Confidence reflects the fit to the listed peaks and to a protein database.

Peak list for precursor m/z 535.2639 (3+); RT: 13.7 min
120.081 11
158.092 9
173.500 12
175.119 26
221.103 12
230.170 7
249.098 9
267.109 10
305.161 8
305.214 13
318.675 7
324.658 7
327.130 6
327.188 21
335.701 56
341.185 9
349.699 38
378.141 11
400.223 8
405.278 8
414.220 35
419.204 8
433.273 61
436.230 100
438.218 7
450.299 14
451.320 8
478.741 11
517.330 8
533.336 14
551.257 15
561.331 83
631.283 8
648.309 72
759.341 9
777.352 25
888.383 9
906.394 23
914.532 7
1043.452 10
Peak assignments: 175.12 -> y1 +R, 436.23 -> y4 +GGF, 551.26 -> y5 +D, 648.31 -> y6 +P, 324.66 -> y6^2, 777.35 -> y7 +E, 906.39 -> y8 +E, 1043.45 -> y9 +H, 433.27 -> b1 +[+304.2071]-Q, 561.33 -> b2 +Q, 349.70 -> b3^2 +H, 414.22 -> b4^2 +E, 478.74 -> b5^2 +E, 158.09 -> y1-NH3, 305.16 -> y2-NH3, 419.20 -> y4-NH3, 631.28 -> y6-NH3, 759.34 -> y7-H2O, 888.38 -> y8-H2O, 341.19 -> b3-NH3^2, 405.28 -> a1, 533.34 -> a2, 249.10 -> int(HE-H2O), 267.11 -> int(HE), 327.13 -> int(PDGG), 120.08 -> imm(F), 305.21 -> whole tag
What it could be:
- [+304.2071]-QQHEEPDGGFR, probability 0.99
Calculated mass: 1602.7711 Da
Precursor error: -0.8 ppm
Cleavages seen: 8 of 10
Protein match: Protein phosphatase 1 regulatory subunit (Ppp1r12c, A0A0G2K4R1)

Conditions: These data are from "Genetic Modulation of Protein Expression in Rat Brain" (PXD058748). Species of origin: Rattus norvegicus. The sample: material: whole brain. Peptides were generated by digestion with trypsin. Acquisition details: instrument Orbitrap Fusion, fragmentation HCD.